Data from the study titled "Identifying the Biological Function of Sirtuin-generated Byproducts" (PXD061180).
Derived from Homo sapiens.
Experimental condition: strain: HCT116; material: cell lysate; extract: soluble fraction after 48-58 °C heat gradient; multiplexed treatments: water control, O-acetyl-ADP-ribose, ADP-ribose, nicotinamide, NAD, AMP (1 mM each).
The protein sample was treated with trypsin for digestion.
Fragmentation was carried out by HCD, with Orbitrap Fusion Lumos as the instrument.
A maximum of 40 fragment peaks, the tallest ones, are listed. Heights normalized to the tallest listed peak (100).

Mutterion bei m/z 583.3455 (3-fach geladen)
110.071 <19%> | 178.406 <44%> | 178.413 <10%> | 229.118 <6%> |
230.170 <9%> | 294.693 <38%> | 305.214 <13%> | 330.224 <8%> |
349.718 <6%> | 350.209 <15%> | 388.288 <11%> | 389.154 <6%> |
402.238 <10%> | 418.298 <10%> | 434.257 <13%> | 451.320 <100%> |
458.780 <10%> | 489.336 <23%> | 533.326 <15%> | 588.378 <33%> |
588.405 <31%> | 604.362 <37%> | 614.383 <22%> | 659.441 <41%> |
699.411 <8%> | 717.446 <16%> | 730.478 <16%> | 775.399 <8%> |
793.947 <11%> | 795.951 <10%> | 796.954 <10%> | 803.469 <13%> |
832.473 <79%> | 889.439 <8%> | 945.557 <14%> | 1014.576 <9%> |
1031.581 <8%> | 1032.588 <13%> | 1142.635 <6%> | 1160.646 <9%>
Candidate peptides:
* (tmtpro)-EVALDLSQHK(tmtpro) (0.99)
Chemical formula: C65[13C]14H132N16[15N]4O23
Monoisotopic mass: 1747.0125 Da
Error: +1.2 ppm
Matched intensity: 63%
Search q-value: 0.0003
From protein: Sulfhydryl oxidase 1 (QSOX1, O00391)
Species: Homo sapiens
Residues whose order the peaks leave open: none
Fragment ions: imm(H) 110.071 | int(LD) 229.118 | y2^2 294.693 | whole tag 305.214 | y3-NH3^2 350.209 | y4^2 402.238 | b1 434.257 | y1 451.320 | y5^2 458.780 | b2 533.326 | y2 588.378 | b3 604.362 | y3-NH3 699.411 | b4 717.446 | y4 803.469 | b5 832.473 | b6 945.557 | b7-H2O 1014.576 | y6 1031.581 | b7 1032.588 | b8-H2O 1142.635 | b8 1160.646